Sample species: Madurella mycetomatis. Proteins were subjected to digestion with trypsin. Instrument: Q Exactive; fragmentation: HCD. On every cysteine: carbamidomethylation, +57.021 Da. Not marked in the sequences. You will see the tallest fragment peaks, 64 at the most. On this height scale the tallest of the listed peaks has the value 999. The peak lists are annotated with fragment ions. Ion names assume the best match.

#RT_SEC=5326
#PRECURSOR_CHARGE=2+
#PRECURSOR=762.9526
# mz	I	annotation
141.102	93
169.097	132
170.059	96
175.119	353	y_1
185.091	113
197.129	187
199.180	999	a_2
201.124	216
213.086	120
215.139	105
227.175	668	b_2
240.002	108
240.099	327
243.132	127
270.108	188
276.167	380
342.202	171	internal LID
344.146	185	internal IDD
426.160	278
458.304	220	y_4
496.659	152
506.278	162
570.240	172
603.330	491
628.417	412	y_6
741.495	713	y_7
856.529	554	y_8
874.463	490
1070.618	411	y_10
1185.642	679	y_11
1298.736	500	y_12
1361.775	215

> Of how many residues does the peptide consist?
The peptide has 14 residues.

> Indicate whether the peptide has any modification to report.
No, none to report.

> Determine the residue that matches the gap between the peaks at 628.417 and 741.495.
Observed 113.078, residue mass 113.084, matched to leucine or isoleucine (L/I).

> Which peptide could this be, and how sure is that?
ILIDDVDIGLIGLR (near certain)

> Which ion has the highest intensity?
mz=199.180; ion=a_2; description=the first 2 residues (IL), charge 1+, minus CO

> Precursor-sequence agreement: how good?
Calculated m/z 762.9534 implies an error of -1.1 ppm.

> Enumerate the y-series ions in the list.
y1, y4, y6, y7, y8, y10, y11 and y12.

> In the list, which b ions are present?
b2.